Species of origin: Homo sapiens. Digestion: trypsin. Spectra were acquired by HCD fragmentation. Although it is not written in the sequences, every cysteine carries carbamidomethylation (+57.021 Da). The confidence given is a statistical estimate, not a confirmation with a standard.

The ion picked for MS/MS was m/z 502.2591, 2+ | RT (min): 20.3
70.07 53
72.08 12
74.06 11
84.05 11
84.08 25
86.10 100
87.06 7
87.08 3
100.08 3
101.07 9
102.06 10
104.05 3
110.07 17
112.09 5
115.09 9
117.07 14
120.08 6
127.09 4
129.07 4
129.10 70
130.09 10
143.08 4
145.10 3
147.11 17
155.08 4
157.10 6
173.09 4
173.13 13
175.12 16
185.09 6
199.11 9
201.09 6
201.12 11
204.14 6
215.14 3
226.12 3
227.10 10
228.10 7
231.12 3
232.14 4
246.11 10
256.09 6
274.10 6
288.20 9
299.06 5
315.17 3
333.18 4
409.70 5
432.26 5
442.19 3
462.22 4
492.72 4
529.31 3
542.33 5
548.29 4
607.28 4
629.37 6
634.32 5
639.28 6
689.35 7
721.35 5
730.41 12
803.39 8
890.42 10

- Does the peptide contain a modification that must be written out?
  No reportable modification.

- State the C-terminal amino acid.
  It is lysine (K).

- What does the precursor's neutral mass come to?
  1002.504 Da = 2 × (m/z − 1.00728).

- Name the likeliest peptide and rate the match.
  ISNGGLEEGK
P(correct): 0.99

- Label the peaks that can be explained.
  147.11 y1
204.14 y2
333.18 y3
462.22 y4
689.35 y7
803.39 y8
890.42 y9
201.12 b2
315.17 b3
129.10 y1-H2O
130.09 y1-NH3
173.13 a2
84.05 E-H2O immonium
84.08 K-NH3 immonium
86.10 L/I immonium
87.06 N immonium
102.06 E immonium

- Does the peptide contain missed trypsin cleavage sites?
  None present.

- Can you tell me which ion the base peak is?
  You are looking at L/I immonium at m/z 86.10, which corresponds to the immonium ion of leucine or isoleucine.

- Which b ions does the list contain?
  b2 and b3.

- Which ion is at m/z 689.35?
  m/z 689.35, ion y7, the last 7 residues (GGLEEGK), charge 1+.